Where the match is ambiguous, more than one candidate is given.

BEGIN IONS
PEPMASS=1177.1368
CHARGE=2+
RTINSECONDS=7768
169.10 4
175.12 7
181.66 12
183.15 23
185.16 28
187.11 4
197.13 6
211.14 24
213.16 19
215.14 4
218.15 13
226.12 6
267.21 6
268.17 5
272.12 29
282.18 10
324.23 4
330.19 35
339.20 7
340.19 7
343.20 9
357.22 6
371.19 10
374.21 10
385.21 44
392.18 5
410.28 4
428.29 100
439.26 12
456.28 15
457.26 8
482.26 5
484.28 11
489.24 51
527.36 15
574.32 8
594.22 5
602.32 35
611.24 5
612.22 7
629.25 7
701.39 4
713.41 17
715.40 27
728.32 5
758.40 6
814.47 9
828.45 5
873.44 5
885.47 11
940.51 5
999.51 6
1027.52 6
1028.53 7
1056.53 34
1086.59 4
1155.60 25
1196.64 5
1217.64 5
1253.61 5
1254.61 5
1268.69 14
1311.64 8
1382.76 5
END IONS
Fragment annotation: 218.15 -> y2; 428.29 -> y4; 527.36 -> y5; 713.41 -> y7; 828.45 -> y8; 885.47 -> y9; 999.51 -> y10; 1056.53 -> y11; 1155.60 -> y12; 1268.69 -> y13; 213.16 -> b2; 385.21 -> b4; 484.28 -> b5; 410.28 -> y4-H2O; 185.16 -> a2; 357.22 -> a4; 456.28 -> a5; 183.15 -> int PI-CO; 197.13 -> int VP; 211.14 -> int PI; 272.12 -> int VGD; 282.18 -> int PLA; 371.19 -> int VGDV; 374.21 -> int PIY; 392.18 -> int IYD; 439.26 -> int EVPL; 489.24 -> int PIYD; 602.32 -> int PIYDI; 715.40 -> int PIYDII
Proposed peptide: LVGDVPIYDIIVGNGDGEVPLAK (prob. 99%)
Mods: none; Calculated mass: 2352.2577 Da; Protein: Uncharacterized protein Rv2219 (Rv2219, P9WLI1); Position in protein: 171-193; Organism: Mycobacterium tuberculosis; Neutral mass: 2352.259 Da; Order taken from the database: L1-V2, G3-D4, P6-I10, G17-E18, P20-L21, A22-K23

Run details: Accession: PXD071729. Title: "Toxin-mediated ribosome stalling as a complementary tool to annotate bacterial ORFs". The specimen is from Mycobacterium tuberculosis H37Rv. enzyme=trypsin. Instrument of acquisition: Orbitrap Eclipse.